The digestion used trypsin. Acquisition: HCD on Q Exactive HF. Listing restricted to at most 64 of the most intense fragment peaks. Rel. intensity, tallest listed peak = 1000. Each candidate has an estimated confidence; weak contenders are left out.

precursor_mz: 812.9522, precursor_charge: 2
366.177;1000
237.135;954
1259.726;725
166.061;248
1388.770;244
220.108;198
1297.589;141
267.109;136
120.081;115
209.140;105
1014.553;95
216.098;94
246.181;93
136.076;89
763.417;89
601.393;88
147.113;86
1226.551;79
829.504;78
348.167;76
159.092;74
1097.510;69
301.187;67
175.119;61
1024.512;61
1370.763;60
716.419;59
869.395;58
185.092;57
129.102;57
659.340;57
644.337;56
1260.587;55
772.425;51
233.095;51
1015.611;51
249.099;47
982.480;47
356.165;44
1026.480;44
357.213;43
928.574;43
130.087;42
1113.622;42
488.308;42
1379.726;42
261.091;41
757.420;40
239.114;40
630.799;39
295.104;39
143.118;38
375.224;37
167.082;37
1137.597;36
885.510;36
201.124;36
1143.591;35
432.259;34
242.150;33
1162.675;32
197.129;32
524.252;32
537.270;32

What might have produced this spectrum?
1. VHEPFSVLDLLEVK [99%]

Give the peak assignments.
147.11 (y1), 246.18 (y2), 375.22 (y3), 488.31 (y4), 601.39 (y5), 716.42 (y6), 829.50 (y7), 928.57 (y8), 1015.61 (y9), 1162.68 (y10), 1259.73 (y11), 1388.77 (y12), 763.42 (y13++), 237.14 (b2), 366.18 (b3), 1024.51 (b9), 1137.60 (b10), 1379.73 (b12), 129.10 (y1-H2O), 130.09 (y1-NH3), 357.21 (y3-H2O), 1370.76 (y12-H2O), 348.17 (b3-H2O), 209.14 (a2), 239.11 (int. HE-CO), 249.10 (int. HE-H2O), 267.11 (int. HE), 659.34 (int. PFSVLD), 120.08 (immonium F)
Probably mixed in: TGGIAEDLTWEMFR, 2+, precursor 813.38. Ions: 175.12 (y1), 216.10 (b3), 869.40 (y6), 982.48 (y7), 1097.51 (y8), 1226.55 (y9), 1297.59 (y10)